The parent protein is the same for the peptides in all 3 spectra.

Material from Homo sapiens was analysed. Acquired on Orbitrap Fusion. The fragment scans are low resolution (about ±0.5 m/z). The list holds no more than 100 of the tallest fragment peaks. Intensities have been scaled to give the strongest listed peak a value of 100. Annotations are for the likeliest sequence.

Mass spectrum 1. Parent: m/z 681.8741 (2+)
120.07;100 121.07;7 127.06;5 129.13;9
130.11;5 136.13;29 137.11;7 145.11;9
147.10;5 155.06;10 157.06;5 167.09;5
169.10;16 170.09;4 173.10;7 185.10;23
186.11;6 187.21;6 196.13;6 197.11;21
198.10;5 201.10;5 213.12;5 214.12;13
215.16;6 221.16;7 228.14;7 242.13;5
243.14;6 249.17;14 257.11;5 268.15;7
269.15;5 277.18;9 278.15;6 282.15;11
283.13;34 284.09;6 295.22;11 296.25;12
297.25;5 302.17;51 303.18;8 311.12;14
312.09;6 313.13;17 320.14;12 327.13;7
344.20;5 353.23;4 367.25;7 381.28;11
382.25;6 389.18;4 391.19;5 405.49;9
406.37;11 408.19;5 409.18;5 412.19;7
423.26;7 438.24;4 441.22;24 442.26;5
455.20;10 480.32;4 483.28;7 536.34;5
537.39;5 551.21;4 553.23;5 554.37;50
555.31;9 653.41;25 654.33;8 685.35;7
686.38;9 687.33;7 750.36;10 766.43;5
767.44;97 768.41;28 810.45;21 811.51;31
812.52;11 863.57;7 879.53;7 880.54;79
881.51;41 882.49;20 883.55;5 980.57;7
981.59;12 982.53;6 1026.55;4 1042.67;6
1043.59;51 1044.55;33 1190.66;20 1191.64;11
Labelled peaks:
185.10,y1
313.13,y2
441.22,y3
554.37,y4
653.41,y5
767.44,y6
880.54,y7
1043.59,y8
1190.66,y9
173.10,b2
320.14,b3
483.28,b4
167.09,y1-H2O
295.22,y2-H2O
296.25,y2-NH3
423.26,y3-H2O
536.34,y4-H2O
537.39,y4-NH3
750.36,y6-NH3
863.57,y7-NH3
1026.55,y8-NH3
155.06,b2-H2O
302.17,b3-H2O
145.11,a2
455.20,a4
120.07,immonium F
136.13,immonium Y
442.26,y3 iso1
555.31,y4 iso1
654.33,y5 iso1
768.41,y6 iso1
881.51,y7 iso1
1044.55,y8 iso1
1191.64,y9 iso1
Top hit: ATFYLNVLQQR[Label:13C(6)15N(4)]
Conf.: 99%

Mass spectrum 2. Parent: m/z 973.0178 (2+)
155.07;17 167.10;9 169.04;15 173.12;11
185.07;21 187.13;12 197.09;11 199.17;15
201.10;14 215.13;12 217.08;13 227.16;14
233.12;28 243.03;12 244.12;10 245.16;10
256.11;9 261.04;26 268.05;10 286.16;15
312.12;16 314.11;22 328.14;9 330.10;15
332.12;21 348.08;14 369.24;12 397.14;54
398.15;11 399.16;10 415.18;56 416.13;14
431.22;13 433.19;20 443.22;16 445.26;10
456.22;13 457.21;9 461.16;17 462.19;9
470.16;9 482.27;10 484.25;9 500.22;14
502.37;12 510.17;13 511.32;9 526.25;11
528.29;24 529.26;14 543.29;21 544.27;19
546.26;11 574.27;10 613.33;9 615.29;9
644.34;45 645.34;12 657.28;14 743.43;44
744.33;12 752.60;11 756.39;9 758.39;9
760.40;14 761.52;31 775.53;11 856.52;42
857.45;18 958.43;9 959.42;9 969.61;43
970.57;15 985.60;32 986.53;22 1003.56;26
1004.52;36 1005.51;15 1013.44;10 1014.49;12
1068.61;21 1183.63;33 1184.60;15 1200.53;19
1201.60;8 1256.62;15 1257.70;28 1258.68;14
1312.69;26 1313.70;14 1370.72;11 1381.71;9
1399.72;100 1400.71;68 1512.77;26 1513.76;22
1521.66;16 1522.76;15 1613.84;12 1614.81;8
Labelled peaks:
155.07,y1
256.11,y2
369.24,y3
456.22,y4
543.29,y5
644.34,y6
743.43,y7
856.52,y8
969.61,y9
1068.61,y10
1183.63,y11
1312.69,y12
1399.72,y13
1512.77,y14
1613.84,y15
261.04,b2
332.12,b3
433.19,b4
546.26,b5
526.25,y5-NH3
1381.71,y13-H2O
243.03,b2-H2O
314.11,b3-H2O
415.18,b4-H2O
528.29,b5-H2O
615.29,b6-H2O
958.43,b9-H2O
233.12,a2
416.13,b4-H2O iso1
645.34,y6 iso1
857.45,y8 iso1
970.57,y9 iso1
1184.60,y11 iso1
1313.70,y12 iso1
1400.71,y13 iso1
1513.76,y14 iso1
1614.81,y15 iso1
Top hit: EMATISEDVIIVTSSLTK[Label:13C(6)15N(2)]
Conf.: 99%

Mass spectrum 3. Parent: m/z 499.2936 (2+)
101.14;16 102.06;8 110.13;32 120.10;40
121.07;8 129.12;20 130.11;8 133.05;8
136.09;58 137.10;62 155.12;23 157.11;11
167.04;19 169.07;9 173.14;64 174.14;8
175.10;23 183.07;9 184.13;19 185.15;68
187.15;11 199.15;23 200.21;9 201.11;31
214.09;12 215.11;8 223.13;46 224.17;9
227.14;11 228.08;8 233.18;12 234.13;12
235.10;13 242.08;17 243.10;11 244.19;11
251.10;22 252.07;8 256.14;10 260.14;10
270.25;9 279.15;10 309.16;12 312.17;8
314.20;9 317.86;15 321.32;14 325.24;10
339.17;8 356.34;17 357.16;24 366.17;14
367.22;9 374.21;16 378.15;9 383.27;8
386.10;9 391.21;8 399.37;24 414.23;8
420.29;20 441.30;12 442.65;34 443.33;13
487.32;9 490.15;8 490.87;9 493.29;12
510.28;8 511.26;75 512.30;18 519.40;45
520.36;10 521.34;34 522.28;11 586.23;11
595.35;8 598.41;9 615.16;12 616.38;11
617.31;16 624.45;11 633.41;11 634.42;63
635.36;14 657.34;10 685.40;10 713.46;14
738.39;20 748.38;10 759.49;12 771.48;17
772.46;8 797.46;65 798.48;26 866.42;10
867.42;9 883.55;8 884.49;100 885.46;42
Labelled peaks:
185.15,y1
321.32,y2
420.29,y3
519.40,y4
634.42,y5
317.86,y5^2
797.46,y6
884.49,y7
442.65,y7^2
201.11,b2
183.07,b2-H2O
173.14,a2
490.15,parent-H2O^2
136.09,immonium Y
520.36,y4 iso1
635.36,y5 iso1
798.48,y6 iso1
885.46,y7 iso1
Top hit: ISYDVVK[Label:13C(6)15N(2)]R[Label:13C(6)15N(4)]
Conf.: 99%

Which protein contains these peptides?
Coatomer subunit gamma-2 (COPG2, Q9UBF2).

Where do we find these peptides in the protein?
EMATISEDVIIVTSSLTK (94-111), ISYDVVKR (169-176), ATFYLNVLQQR (528-538).

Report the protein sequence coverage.
37 of the 871 residues, or 4%.